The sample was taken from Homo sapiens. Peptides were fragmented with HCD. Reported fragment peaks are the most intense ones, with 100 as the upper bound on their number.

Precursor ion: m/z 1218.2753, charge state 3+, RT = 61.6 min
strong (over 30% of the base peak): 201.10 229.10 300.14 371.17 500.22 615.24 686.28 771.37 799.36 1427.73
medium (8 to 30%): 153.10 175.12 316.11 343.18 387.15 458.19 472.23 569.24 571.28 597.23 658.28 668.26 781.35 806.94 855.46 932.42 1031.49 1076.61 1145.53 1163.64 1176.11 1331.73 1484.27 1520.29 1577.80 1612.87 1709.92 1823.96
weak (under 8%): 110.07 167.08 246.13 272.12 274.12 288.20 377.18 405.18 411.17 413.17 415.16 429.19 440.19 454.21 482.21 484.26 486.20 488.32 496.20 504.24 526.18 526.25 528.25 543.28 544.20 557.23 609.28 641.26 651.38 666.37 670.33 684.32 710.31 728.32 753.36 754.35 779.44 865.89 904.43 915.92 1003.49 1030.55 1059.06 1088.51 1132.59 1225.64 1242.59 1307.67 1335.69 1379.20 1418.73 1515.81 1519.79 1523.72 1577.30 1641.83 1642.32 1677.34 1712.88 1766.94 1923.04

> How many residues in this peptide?
36 residues.

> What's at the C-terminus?
Arginine, R.

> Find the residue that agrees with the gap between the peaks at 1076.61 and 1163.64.
A difference of 87.03 is observed; it matches serine (S), residue mass 87.03.

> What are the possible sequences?
* PMAAEDALPSGYVSFGHVGGPPPSPASPSIQYSILR, 0.99

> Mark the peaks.
H immonium	110.07
y1	175.12
a2	201.10
b2	229.10
int. MAA	274.12
y2	288.20
b3	300.14
int. AED	316.11
a4	343.18
b4	371.17
int. AAED	387.15
int. PSGY	405.18
int. SFGH	429.19
y4	488.32
b5	500.22
int. PSGYV	504.24
b6-18	597.23
b6	615.24
y5	651.38
a7	658.28
y12^2	666.37
b7	686.28
a8	771.37
y6	779.44
b8-18	781.35
b8	799.36
y15^2	806.94
y16^2	855.46
b17^2	865.89
y20^2	1030.55
y21^2	1059.06
y9	1076.61
y22^2	1132.59
y10	1163.64
y23^2	1176.11
y24^2	1225.64
y12	1331.73
y26^2	1335.69
y27^2	1379.20
y28-18^2	1418.73
y28^2	1427.73
y29^2	1484.27
y14	1515.81
y30^2	1519.79
y30^2 isotope	1520.29
y31^2	1577.30
y31^2 isotope	1577.80
y15	1612.87
y32^2	1641.83
y32^2 isotope	1642.32
y33^2	1677.34
y16	1709.92
y17	1766.94
y18	1823.96
y19	1923.04

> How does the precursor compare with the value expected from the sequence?
Calculated m/z: 1218.2750; error: +0.2 ppm.

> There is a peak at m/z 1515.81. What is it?
Assignment for m/z 1515.81: y14, i.e. the last 14 residues (PSPASPSIQYSILR), charge 1+.

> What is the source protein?
Reticulon-1 (RTN1, Q16799), residues 420 to 455.

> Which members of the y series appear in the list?
y1, y2, y4, y5, y6, y9, y10, y12, y14, y15, y16, y17, y18, y19, y20, y21, y22, y23, y24, y26, y27, y28, y29, y30, y31, y32 and y33.